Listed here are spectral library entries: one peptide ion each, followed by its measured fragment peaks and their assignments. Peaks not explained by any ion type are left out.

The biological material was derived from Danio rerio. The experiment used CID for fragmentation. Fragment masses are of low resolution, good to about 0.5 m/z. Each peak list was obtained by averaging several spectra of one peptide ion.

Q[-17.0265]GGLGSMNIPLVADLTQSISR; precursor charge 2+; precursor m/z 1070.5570
```
[462.40, 190] y4;
[465.40, 73] b6-H2O;
[691.40, 83] y6;
[710.40, 74] b8-H2O;
[728.40, 77] b8;
[823.40, 64] b9-H2O;
[841.40, 997] b9;
[842.40, 492] b9 M+1;
[901.80, 139] y17++;
[919.40, 113] y8;
[920.40, 130] b10-H2O;
[990.60, 336] y9;
[991.40, 136] y9 M+1;
[1061.60, 227] p-H2O++;
[1089.60, 121] y10;
[1090.60, 97] y10 M+1;
[1150.60, 142] b12;
[1221.60, 91] b13;
[1282.60, 68] y12-NH3;
[1299.80, 1000] y12;
[1300.80, 644] y12 M+1;
[1527.00, 70] y14;
[1528.00, 73] y14 M+1;
[1678.80, 105] b17;
[1680.00, 99] b17 M+1
```
P(correct): 99%

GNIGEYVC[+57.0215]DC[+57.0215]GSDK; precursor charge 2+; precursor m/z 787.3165
```
[406.00, 121] y4;
[471.20, 165] b5;
[566.00, 325] y5;
[634.20, 100] b6;
[645.20, 120] y11++;
[681.20, 343] y6;
[682.20, 131] y6 M+1;
[701.60, 382] y12++;
[733.40, 151] b7;
[778.20, 258] p-H2O++;
[823.20, 169] y7-H2O;
[841.20, 1000] y7;
[876.20, 162] b8-NH3;
[940.20, 762] y8;
[1008.20, 140] b9;
[1103.40, 716] y9;
[1104.40, 313] y9 M+1;
[1232.40, 123] y10;
[1289.40, 367] y11;
[1290.40, 194] y11 M+1;
[1427.40, 113] b13
```
P(correct): 99%

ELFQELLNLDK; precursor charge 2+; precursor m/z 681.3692
```
[375.40, 221] y3;
[486.80, 71] y8++;
[489.40, 1000] y4;
[490.40, 324] y4 M+1;
[500.40, 107] b4-H2O;
[560.40, 289] y9++;
[585.40, 72] y5-NH3;
[602.40, 696] y5;
[603.40, 163] y5 M+1;
[629.40, 314] b5-H2O;
[647.40, 63] b5;
[672.40, 435] p-H2O++;
[697.40, 59] y6-H2O;
[715.60, 385] y6;
[716.60, 190] y6 M+1;
[742.40, 477] b6-H2O;
[743.60, 192] b6-H2O M+1;
[760.40, 63] b6;
[844.60, 503] y7;
[845.60, 236] y7 M+1;
[855.60, 348] b7-H2O;
[873.60, 180] b7;
[874.60, 68] b7 M+1;
[972.60, 185] y8;
[973.60, 116] y8 M+1;
[1082.60, 251] b9-H2O;
[1083.60, 179] b9-H2O M+1;
[1100.60, 69] b9;
[1101.60, 74] y9-H2O;
[1119.60, 205] y9;
[1215.60, 89] b10
```
P(correct): 99%

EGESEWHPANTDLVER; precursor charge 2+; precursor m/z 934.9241
```
[304.00, 25] y2;
[516.40, 113] y4;
[669.40, 55] y11++;
[777.40, 67] y13++;
[827.40, 30] a7;
[837.40, 213] b7-H2O;
[846.40, 38] y7;
[855.40, 235] b7;
[870.40, 67] y15++;
[917.40, 125] y8;
[926.00, 1000] p-H2O++;
[1014.60, 677] y9;
[1151.60, 105] y10;
[1337.80, 57] y11
```
P(correct): 99%